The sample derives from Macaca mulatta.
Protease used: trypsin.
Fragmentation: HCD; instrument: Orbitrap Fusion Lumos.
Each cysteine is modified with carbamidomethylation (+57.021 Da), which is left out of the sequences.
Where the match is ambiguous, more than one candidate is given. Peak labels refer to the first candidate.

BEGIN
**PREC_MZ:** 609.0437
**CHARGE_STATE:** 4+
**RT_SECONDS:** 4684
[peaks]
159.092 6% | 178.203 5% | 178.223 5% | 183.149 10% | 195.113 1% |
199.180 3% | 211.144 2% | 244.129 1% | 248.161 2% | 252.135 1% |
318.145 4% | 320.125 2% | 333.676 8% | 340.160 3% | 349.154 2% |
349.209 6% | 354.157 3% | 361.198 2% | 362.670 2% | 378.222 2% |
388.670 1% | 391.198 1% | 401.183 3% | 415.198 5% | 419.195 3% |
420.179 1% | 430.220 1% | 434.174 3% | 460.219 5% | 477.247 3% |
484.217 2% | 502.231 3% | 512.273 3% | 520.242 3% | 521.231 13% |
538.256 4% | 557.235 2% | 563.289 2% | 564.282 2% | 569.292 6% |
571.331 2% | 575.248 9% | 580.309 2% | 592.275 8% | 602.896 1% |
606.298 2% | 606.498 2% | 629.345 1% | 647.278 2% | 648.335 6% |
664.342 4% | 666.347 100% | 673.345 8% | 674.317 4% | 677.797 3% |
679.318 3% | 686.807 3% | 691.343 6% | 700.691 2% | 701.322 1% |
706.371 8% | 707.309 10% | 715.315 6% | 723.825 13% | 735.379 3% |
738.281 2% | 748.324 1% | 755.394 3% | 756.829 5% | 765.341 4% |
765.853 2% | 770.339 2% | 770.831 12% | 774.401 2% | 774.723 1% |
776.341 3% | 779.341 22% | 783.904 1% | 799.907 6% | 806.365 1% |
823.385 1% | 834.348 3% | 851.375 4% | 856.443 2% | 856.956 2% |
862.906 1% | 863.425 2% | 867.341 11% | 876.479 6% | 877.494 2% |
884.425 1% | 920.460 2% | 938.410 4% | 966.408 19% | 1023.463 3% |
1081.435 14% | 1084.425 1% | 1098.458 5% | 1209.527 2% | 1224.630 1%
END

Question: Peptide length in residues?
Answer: Number of residues: 20.

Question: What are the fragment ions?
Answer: 248.161 -> y2 +TK | 349.209 -> y3 +T | 512.273 -> y4 +Y | 569.292 -> y5 +G | 666.347 -> y6 +P | 333.676 -> y6++ | 876.479 -> y8 +PL | 1224.630 -> y11 +YGQ | 783.904 -> y14++ +VDK | 361.198 -> b3 +RGF | 521.231 -> b4 +C | 707.309 -> b5 +W | 354.157 -> b5++ | 867.341 -> b6 +C | 434.174 -> b6++ | 966.408 -> b7 +V | 1081.435 -> b8 +D | 1209.527 -> b9 +K | 686.807 -> b10++ +Y | 715.315 -> b11++ +G | 779.341 -> b12++ +Q | 648.335 -> y6-H2O | 677.797 -> b10-H2O++ | 770.339 -> b12-H2O++ | 770.831 -> b12-NH3++ | 679.318 -> a5 | 938.410 -> a7 | 183.149 -> internal PL-CO | 211.144 -> internal PL | 244.129 -> internal DK | 318.145 -> internal PGY | 349.154 -> internal YGQ | 419.195 -> internal PGYT | 477.247 -> internal KYGQ | 520.242 -> internal PGYTT | 159.092 -> immonium W

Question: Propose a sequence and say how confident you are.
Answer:
  RGFCWCVDKYGQPLPGYTTK [0.99]

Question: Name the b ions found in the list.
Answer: b3, b4, b5, b6, b7, b8, b9, b10, b11 and b12.

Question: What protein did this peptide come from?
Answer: Insulin-like growth factor-binding protein 3 (IGFBP3, I0FH47), residues 259 to 278; it is shared, with other genes numbering 1.